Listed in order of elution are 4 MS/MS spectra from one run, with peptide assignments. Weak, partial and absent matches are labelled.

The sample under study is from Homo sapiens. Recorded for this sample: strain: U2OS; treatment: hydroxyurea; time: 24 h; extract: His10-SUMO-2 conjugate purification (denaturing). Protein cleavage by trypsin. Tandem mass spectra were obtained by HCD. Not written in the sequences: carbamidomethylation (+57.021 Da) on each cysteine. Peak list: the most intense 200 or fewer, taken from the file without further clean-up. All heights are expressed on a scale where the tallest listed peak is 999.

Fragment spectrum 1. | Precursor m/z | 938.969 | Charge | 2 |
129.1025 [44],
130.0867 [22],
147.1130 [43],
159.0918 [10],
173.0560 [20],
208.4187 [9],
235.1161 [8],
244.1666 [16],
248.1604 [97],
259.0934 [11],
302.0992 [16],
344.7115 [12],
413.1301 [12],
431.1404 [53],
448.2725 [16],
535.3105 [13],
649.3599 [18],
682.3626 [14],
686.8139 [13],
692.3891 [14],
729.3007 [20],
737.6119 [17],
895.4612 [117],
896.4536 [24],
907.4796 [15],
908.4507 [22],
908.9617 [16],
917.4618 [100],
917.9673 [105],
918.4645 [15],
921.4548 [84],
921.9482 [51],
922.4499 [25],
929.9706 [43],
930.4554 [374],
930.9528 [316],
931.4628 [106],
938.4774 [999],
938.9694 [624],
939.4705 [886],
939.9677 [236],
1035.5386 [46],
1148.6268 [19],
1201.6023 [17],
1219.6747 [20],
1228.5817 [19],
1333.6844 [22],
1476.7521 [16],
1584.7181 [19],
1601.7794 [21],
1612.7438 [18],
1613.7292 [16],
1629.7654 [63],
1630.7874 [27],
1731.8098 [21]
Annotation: 147.1130 is y(1), 248.1604 is y(2), 448.2725 is y(4), 535.3105 is y(5), 649.3599 is y(6), 1035.5386 is y(9), 1148.6268 is y(10), 1219.6747 is y(11), 1333.6844 is y(12), 173.0560 is b(1), 302.0992 is b(2), 431.1404 is b(3), 729.3007 is b(6), 1228.5817 is b(10), 1629.7654 is b(14), 129.1025 is y(1)-H2O, 130.0867 is y(1)-NH3, 413.1301 is b(3)-H2O, 1612.7438 is b(14)-NH3, 1601.7794 is a(14), 929.9706 is precursor-H2O^2, 930.4554 is precursor-NH3^2, 938.9694 is precursor^2, 259.0934 is internal-EE, 930.9528 is precursor-NH3^2 13C, 931.4628 is precursor-NH3^2 13C2, 939.4705 is precursor^2 13C, 939.9677 is precursor^2 13C2
Assignment: [Carbamyl]-EEELNAIRTENSSLTK (confidence 99%)

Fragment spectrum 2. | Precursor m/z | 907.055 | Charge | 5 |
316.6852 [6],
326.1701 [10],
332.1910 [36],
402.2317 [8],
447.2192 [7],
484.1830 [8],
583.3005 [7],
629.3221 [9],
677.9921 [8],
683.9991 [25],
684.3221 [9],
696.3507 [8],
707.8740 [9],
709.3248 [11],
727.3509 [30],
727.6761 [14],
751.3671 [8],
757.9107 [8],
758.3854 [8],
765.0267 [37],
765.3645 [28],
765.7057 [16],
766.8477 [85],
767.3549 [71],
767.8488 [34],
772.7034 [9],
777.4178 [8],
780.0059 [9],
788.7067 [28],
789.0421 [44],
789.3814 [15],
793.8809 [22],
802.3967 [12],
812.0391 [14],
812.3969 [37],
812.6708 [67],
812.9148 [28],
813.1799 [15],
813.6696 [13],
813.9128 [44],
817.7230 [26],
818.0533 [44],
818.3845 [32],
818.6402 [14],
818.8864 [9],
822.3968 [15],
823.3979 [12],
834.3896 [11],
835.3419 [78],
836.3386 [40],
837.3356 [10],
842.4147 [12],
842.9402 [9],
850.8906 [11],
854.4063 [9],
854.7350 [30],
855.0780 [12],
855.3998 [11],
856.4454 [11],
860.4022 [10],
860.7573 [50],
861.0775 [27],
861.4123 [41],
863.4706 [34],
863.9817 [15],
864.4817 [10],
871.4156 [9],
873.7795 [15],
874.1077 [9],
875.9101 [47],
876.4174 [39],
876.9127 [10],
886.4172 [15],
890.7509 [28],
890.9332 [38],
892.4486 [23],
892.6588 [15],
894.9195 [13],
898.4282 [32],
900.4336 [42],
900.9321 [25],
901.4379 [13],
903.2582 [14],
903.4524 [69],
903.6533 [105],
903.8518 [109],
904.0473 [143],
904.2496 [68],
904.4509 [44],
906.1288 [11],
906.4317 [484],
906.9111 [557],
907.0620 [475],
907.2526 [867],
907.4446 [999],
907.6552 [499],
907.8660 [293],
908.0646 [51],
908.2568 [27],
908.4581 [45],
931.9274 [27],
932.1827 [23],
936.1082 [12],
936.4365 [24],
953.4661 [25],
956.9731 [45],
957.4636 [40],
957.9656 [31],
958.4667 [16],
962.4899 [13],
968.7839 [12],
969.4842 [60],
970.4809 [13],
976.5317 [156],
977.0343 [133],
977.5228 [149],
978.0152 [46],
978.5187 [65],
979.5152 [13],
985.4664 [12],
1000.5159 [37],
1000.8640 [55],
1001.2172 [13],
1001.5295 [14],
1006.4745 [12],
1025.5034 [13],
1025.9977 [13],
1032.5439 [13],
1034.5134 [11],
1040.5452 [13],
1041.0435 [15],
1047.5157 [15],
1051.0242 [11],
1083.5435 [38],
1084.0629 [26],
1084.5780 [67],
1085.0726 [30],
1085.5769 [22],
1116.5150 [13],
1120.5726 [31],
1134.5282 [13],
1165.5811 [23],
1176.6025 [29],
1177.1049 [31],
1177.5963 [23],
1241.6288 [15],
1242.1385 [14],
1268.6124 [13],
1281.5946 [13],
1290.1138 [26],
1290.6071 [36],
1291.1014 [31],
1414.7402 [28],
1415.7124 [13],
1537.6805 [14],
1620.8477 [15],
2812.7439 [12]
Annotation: 332.1910 is y(3), 447.2192 is y(4), 1414.7402 is y(12), 707.8740 is y(12)^2, 863.4706 is y(15)^2, 976.5317 is y(17)^2, 1040.5452 is y(18)^2, 1084.0629 is y(19)^2, 1241.6288 is y(22)^2, 873.7795 is y(23)^3, 1000.5159 is y(27)^3, 1165.5811 is b(9), 583.3005 is b(9)^2, 709.3248 is b(11)^2, 766.8477 is b(12)^2, 850.8906 is b(14)^2, 900.4336 is b(15)^2, 956.9731 is b(16)^2, 1025.5034 is b(17)^2, 683.9991 is b(17)^3, 818.0533 is b(21)^3, 936.1082 is b(24)^3, 1032.5439 is b(8)-H2O, 1281.5946 is b(22)-H2O^2, 903.4524 is precursor-H2O^5, 903.6533 is precursor-NH3^5, 326.1701 is internal-PEV, 767.3549 is b(12)^2 13C, 818.3845 is b(21)^3 13C, 874.1077 is y(23)^3 13C, 900.9321 is b(15)^2 13C, 901.4379 is b(15)^2 13C2, 903.8518 is precursor-NH3^5 13C, 904.0473 is precursor-NH3^5 13C2, 904.2496 is precursor-NH3^5 13C3, 936.4365 is b(24)^3 13C, 977.0343 is y(17)^2 13C, 1025.9977 is b(17)^2 13C, 1041.0435 is y(18)^2 13C, 1242.1385 is y(22)^2 13C
Assignment: KRTFPLCFDDHDPAVIHEN[Deamidated]ASQPEVLVPIRLDMEIDGQK (confidence 40%); KRTFPLCFDDHDPAVIHENASQPEVLVPIRLDMEIDGQK picked at isotope +1 (confidence 30%); KRTFPLCFDDHDPAVIHENASQ[Deamidated]PEVLVPIRLDMEIDGQK (confidence 15%)

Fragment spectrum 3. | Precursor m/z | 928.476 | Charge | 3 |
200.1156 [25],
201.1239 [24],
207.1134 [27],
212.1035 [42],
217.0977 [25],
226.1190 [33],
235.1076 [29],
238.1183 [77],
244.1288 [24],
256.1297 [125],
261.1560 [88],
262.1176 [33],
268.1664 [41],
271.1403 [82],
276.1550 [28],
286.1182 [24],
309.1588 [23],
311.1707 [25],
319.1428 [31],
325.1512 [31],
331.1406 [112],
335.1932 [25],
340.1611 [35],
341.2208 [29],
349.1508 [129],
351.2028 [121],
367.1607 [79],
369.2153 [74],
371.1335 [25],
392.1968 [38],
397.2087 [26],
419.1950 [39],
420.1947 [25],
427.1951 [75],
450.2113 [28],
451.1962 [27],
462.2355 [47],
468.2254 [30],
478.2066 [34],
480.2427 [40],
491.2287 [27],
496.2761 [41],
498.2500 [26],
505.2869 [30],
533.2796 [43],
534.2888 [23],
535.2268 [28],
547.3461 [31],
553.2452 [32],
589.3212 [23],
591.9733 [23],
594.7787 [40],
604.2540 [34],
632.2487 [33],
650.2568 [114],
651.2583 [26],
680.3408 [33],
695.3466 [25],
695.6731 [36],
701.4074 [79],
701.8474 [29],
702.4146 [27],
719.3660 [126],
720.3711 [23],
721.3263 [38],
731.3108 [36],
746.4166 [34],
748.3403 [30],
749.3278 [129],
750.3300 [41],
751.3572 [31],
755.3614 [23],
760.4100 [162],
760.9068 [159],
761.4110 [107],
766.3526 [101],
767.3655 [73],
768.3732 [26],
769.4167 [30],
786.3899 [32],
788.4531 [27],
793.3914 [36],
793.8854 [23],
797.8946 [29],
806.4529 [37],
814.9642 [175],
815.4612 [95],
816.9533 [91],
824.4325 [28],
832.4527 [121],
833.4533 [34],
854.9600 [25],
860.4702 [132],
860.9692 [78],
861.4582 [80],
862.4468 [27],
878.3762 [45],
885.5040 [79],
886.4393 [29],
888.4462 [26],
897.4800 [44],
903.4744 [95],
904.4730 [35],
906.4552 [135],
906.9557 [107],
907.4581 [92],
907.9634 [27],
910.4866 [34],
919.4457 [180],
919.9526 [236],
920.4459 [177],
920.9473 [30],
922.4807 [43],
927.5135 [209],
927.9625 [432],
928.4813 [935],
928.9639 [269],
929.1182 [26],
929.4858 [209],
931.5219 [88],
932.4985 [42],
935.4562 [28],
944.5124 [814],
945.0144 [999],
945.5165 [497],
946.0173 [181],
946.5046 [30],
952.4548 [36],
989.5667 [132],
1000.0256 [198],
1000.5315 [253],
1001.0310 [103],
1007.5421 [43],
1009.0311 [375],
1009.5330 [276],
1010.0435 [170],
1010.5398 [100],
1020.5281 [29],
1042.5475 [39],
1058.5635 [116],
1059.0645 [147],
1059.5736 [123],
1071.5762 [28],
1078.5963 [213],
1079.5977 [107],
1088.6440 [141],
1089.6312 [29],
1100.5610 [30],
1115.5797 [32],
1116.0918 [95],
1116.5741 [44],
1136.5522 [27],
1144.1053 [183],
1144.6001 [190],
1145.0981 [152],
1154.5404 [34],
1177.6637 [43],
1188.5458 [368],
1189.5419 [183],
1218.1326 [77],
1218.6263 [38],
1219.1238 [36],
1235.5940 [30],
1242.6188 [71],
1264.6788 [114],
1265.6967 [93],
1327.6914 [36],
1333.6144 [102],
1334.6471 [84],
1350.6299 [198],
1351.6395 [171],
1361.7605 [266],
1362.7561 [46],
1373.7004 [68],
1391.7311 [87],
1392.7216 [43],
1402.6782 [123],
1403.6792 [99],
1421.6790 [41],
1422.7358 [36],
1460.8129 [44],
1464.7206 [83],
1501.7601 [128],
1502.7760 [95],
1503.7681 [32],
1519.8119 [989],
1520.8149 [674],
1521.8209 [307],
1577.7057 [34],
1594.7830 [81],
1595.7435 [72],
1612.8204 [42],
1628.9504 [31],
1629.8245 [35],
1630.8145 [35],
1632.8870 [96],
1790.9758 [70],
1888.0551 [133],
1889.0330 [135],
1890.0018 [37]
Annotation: 276.1550 is y(2), 719.3660 is y(6), 832.4527 is y(7), 931.5219 is y(8), 1078.5963 is y(9), 1177.6637 is y(10), 589.3212 is y(10)^2, 1264.6788 is y(11), 1422.7358 is y(13), 1519.8119 is y(14), 760.4100 is y(14)^2, 1632.8870 is y(15), 816.9533 is y(15)^2, 860.4702 is y(16)^2, 1790.9758 is y(17), 1888.0551 is y(18), 944.5124 is y(18)^2, 1009.0311 is y(19)^2, 1058.5635 is y(20)^2, 1115.5797 is y(21)^2, 1144.1053 is y(22)^2, 262.1176 is b(3), 349.1508 is b(4), 553.2452 is b(6), 766.3526 is b(8), 1000.0256 is y(19)-H2O^2, 331.1406 is b(4)-H2O, 478.2066 is b(5)-H2O, 535.2268 is b(6)-H2O, 650.2568 is b(7)-NH3, 748.3403 is b(8)-H2O, 749.3278 is b(8)-NH3, 878.3762 is b(9)-NH3, 922.4807 is precursor-NH3^3, 201.1239 is internal-SL, 207.1134 is internal-FS-CO, 217.0977 is internal-FS-H2O, 235.1076 is internal-FS, 238.1183 is internal-PAS-H2O, 256.1297 is internal-PAS, 271.1403 is internal-GNV, 319.1428 is internal-FGN, 369.2153 is internal-PASL, 397.2087 is internal-VEPA, 651.2583 is b(7)-NH3 13C, 720.3711 is y(6) 13C, 750.3300 is b(8)-NH3 13C, 760.9068 is y(14)^2 13C, 761.4110 is y(14)^2 13C2, 833.4533 is y(7) 13C, 860.9692 is y(16)^2 13C, 945.0144 is y(18)^2 13C, 945.5165 is y(18)^2 13C2, 946.0173 is y(18)^2 13C3, 1000.5315 is y(19)-H2O^2 13C, 1001.0310 is y(19)-H2O^2 13C2, 1009.5330 is y(19)^2 13C, 1010.0435 is y(19)^2 13C2, 1010.5398 is y(19)^2 13C3, 1059.0645 is y(20)^2 13C, 1059.5736 is y(20)^2 13C2, 1079.5977 is y(9) 13C, 1144.6001 is y(22)^2 13C, 1145.0981 is y(22)^2 13C2, 1520.8149 is y(14) 13C, 1521.8209 is y(14) 13C2
Assignment: GGFSFGNVEPASLPSASVFVLGRTEEK picked at isotope +1 (confidence 90%)

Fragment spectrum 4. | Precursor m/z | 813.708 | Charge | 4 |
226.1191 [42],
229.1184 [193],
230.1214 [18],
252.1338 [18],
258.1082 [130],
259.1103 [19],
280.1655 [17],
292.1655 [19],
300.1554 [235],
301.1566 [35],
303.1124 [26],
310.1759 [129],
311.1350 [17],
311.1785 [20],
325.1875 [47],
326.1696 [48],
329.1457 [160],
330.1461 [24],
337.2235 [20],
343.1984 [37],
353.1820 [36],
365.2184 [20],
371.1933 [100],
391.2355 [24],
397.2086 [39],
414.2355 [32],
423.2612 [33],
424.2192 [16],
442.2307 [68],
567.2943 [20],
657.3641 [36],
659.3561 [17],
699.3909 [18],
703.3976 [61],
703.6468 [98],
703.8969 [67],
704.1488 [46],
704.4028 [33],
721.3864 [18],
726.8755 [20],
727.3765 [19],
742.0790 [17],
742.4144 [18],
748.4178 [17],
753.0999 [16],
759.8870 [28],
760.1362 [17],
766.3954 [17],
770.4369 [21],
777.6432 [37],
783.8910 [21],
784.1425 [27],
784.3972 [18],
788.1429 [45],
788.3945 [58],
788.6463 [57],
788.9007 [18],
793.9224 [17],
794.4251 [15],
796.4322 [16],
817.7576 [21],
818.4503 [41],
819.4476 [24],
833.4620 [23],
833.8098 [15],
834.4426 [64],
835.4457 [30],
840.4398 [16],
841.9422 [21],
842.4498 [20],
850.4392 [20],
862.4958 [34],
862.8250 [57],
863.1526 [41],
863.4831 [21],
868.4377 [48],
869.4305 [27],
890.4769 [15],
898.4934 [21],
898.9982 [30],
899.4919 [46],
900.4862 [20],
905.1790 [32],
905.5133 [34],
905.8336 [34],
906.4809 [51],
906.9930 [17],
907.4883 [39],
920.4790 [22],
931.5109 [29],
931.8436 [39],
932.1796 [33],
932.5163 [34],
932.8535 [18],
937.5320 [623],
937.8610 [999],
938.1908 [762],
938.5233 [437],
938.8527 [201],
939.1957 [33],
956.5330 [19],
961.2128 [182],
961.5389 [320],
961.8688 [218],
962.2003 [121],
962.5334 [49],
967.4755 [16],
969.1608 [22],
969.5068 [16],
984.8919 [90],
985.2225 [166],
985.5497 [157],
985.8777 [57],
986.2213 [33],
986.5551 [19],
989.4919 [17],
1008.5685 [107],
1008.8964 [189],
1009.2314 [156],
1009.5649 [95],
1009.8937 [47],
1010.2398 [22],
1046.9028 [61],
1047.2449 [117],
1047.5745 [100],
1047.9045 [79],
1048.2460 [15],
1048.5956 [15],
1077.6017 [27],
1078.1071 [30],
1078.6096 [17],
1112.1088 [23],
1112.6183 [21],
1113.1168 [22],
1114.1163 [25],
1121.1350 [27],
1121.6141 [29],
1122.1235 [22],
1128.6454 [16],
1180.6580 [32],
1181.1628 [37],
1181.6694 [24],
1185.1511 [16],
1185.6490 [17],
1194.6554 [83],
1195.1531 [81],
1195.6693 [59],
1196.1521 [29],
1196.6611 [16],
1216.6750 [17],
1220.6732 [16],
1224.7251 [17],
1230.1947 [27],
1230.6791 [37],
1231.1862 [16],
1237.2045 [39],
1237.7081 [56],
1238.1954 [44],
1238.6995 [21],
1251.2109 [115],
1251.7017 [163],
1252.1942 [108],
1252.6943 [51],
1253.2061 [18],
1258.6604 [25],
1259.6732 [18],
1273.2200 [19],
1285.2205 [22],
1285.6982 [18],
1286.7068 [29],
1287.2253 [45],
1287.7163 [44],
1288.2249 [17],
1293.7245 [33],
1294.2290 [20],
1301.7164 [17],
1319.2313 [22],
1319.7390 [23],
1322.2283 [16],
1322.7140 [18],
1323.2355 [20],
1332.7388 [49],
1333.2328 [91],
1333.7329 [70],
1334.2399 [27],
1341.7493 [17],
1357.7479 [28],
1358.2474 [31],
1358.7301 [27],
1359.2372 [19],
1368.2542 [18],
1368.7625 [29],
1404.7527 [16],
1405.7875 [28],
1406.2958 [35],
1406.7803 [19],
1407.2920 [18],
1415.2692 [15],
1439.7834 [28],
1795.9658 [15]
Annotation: 310.1759 is y(2), 423.2612 is y(3), 657.3641 is y(5), 899.4919 is y(7), 1224.7251 is y(10), 1128.6454 is y(19)^2, 862.4958 is y(22)^3, 905.1790 is y(23)^3, 1405.7875 is y(24)^2, 937.5320 is y(24)^3, 961.2128 is y(25)^3, 984.8919 is y(26)^3, 1008.5685 is y(27)^3, 1046.9028 is y(28)^3, 229.1184 is b(2), 300.1554 is b(3), 371.1933 is b(4), 442.2307 is b(5), 1341.7493 is b(25)^2, 1415.2692 is b(26)^2, 292.1655 is y(2)-H2O, 353.1820 is b(4)-H2O, 424.2192 is b(5)-H2O, 850.4392 is b(9)-NH3, 1332.7388 is b(25)-H2O^2, 1333.2328 is b(25)-NH3^2, 343.1984 is a(4), 414.2355 is a(5), 226.1191 is internal-PQ, 258.1082 is internal-DAA, 329.1457 is internal-DAAA, 230.1214 is b(2) 13C, 259.1103 is internal-DAA 13C, 301.1566 is b(3) 13C, 311.1785 is y(2) 13C, 330.1461 is internal-DAAA 13C, 862.8250 is y(22)^3 13C, 863.1526 is y(22)^3 13C2, 863.4831 is y(22)^3 13C3, 905.5133 is y(23)^3 13C, 937.8610 is y(24)^3 13C, 938.1908 is y(24)^3 13C2, 938.5233 is y(24)^3 13C3, 961.5389 is y(25)^3 13C, 961.8688 is y(25)^3 13C2, 962.2003 is y(25)^3 13C3, 985.2225 is y(26)^3 13C, 985.5497 is y(26)^3 13C2, 985.8777 is y(26)^3 13C3, 1008.8964 is y(27)^3 13C, 1009.2314 is y(27)^3 13C2, 1009.5649 is y(27)^3 13C3, 1047.2449 is y(28)^3 13C, 1047.5745 is y(28)^3 13C2, 1047.9045 is y(28)^3 13C3, 1333.7329 is b(25)-NH3^2 13C, 1334.2399 is b(25)-NH3^2 13C2, 1406.2958 is y(24)^2 13C
Assignment: LDAAAPQSLEFLRTPFGGRLLVLESFLYK (confidence 90%)